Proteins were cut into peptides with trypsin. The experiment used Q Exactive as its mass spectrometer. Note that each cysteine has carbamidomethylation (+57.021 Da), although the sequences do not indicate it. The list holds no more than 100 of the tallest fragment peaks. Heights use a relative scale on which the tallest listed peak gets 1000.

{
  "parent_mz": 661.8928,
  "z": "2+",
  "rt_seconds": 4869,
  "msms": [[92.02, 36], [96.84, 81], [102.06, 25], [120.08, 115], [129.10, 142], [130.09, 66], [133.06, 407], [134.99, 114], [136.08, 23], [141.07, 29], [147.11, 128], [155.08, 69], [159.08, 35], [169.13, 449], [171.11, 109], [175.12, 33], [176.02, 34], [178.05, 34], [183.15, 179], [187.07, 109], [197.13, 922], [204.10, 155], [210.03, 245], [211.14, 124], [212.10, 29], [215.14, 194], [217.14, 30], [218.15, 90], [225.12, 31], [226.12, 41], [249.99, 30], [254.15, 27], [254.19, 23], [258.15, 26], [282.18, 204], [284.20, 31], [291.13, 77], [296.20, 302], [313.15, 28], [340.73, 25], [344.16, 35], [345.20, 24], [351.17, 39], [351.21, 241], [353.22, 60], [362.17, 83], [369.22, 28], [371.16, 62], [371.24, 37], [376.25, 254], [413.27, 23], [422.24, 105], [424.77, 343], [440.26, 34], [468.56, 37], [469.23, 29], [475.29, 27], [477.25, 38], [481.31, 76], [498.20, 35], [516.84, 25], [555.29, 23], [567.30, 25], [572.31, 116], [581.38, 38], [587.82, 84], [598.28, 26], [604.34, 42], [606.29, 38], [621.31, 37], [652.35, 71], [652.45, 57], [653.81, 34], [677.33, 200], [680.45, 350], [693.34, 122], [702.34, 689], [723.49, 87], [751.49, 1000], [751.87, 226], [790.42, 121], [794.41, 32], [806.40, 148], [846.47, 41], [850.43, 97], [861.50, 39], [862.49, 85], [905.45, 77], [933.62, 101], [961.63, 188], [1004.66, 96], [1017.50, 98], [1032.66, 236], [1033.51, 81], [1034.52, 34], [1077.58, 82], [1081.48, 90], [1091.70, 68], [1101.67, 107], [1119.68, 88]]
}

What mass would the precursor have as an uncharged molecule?
The expression (m/z − 1.00728) × 2 evaluates to 1321.771 Da.

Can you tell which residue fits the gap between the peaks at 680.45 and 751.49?
Difference 71.04, in line with alanine (A) (residue mass 71.04).

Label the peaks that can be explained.
* 751.49 = b7
* 133.06 = y1
* 680.45 = b6
* 424.77 = b8^2
* 376.25 = b7^2
* 1032.66 = b10
* 282.18 = internal-API
* 961.63 = b9
* 204.10 = y2
* 572.31 = y6
* 187.07 = y2-17
* 723.49 = a7
* 362.17 = y4
* 291.13 = y3
* 481.31 = b9^2
* 353.22 = internal-APIA
* 652.45 = a6
* 581.38 = b5
* 371.24 = b3
* 344.16 = y4-18
* 440.26 = internal-PIASA
* 284.20 = internal-LVA
* 369.22 = internal-PIAS
* 516.84 = b10^2
* 340.73 = b6^2

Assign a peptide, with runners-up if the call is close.
#1 RITPLVAPIASAN | 0.99
Likely interfering peptide: EIGSM[+15.9949]IAEAMQK, charge 2, m/z 662.32; its peaks: y1 147.11, y4 477.25, y5 606.29, y6 677.33, y7 790.42